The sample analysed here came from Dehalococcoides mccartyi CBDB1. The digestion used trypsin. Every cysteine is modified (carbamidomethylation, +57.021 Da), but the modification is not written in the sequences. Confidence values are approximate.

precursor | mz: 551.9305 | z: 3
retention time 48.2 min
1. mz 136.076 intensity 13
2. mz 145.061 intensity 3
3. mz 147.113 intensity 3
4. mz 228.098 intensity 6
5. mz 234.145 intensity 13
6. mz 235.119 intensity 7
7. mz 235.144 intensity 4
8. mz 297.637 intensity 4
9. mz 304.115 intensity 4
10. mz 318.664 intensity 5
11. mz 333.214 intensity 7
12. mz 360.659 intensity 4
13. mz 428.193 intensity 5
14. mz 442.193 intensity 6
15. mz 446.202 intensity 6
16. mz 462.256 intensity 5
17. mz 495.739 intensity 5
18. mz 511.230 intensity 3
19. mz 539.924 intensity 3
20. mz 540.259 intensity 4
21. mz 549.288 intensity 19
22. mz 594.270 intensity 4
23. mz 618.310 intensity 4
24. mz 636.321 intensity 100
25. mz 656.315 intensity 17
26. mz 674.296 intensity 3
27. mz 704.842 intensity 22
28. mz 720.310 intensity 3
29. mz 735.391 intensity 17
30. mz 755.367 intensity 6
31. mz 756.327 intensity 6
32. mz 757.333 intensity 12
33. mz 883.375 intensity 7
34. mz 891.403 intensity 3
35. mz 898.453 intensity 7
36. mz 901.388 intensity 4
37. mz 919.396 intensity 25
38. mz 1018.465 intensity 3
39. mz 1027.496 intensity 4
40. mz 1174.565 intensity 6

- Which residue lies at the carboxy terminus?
  Lysine, i.e. K.

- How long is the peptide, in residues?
  15 residues.

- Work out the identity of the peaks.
  147.113 y1; 234.145 y2; 333.214 y3; 462.256 y4; 549.288 y5; 636.321 y6; 318.664 y6^2; 735.391 y7; 898.453 y8; 1027.496 y9; 1174.565 y10; 656.315 y11^2; 704.842 y12^2; 755.367 y13^2; 145.061 b2; 756.327 b7; 919.396 b8; 1018.465 b9; 618.310 y6-18; 228.098 b3-18; 901.388 b8-18; 891.403 a8; 235.119 int PH; 304.115 int SSE; 511.230 int PHFE; 674.296 int PHFEY; 136.076 Y immonium

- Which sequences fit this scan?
  GSTPHFEYVSSEVSK
Estimated confidence: firm, 99%

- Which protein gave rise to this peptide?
  6,7-dimethyl-8-ribityllumazine synthase (ribH, Q3ZY85), residues 85 to 99.